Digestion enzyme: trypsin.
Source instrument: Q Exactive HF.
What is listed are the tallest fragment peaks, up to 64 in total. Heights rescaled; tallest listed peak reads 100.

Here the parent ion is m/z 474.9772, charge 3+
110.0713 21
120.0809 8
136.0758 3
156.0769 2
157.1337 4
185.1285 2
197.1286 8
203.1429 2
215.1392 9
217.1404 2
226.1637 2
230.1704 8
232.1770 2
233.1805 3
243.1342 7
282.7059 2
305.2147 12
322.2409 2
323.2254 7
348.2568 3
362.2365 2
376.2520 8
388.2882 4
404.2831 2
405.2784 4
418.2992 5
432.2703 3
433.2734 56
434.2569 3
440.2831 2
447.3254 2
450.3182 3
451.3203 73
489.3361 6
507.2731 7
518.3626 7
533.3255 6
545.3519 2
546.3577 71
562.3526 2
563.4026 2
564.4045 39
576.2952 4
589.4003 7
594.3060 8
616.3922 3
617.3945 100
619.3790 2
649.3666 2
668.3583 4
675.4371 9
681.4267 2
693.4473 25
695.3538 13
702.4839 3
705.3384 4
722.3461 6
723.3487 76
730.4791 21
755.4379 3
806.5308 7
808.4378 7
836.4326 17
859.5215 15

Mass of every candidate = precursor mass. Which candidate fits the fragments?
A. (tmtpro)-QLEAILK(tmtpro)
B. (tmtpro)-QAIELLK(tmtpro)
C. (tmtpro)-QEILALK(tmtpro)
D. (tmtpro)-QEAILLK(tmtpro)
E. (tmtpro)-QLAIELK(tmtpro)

The answer is (tmtpro)-QLAIELK(tmtpro), option E. Compare the matched b and y ions: 7 for A, 8 for B, 6 for C, 6 for D and 11 for E.

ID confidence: 99%
Peak labels: 451.3203 (y1+ +K(tmtpro)) | 226.1637 (y1++) | 564.4045 (y2+ +L) | 282.7059 (y2++) | 693.4473 (y3+ +E) | 806.5308 (y4+ +I) | 433.2734 (b1+ +(tmtpro)-Q) | 546.3577 (b2+ +L) | 617.3945 (b3+ +A) | 730.4791 (b4+ +I) | 859.5215 (b5+ +E) | 675.4371 (y3-H2O+) | 405.2784 (a1+) | 518.3626 (a2+) | 589.4003 (a3+) | 702.4839 (a4+) | 157.1337 (internal LA-CO) | 185.1285 (internal LA) | 215.1392 (internal IE-CO) | 243.1342 (internal IE) | 305.2147 (tag ion)